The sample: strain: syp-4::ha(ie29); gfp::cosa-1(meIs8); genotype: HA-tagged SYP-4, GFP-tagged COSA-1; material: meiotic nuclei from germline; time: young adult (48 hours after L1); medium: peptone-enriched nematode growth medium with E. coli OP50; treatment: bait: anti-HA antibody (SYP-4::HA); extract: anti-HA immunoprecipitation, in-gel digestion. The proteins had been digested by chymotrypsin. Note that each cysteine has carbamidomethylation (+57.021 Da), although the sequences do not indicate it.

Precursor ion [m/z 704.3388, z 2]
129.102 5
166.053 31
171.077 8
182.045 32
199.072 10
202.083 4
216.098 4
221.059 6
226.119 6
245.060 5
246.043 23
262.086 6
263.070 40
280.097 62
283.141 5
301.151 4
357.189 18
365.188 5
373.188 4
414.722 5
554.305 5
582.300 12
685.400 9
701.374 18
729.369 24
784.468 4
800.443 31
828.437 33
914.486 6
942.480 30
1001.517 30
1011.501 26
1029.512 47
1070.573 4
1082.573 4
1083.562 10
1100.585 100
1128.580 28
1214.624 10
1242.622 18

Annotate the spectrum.
y1 at 166.053, y2 at 280.097, b3 at 357.189, b5 at 582.300, b6 at 729.369, b6^2 at 365.188, b7 at 828.437, b7^2 at 414.722, b8 at 942.480, b9 at 1029.512, b10 at 1128.580, b11 at 1242.622, y2-64 at 216.098, y2-18 at 262.086, y2-17 at 263.070, b9-18 at 1011.501, a5 at 554.305, a6 at 701.374, a7 at 800.443, a8 at 914.486, a9 at 1001.517, a10 at 1100.585, a11 at 1214.624, internal-NS at 202.083, internal-PQ at 226.119, internal-VNS-18 at 283.141, internal-VNS at 301.151, internal-PQF at 373.188

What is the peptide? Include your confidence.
{"AERPQFVNSVNM[+15.9949]": "firm"}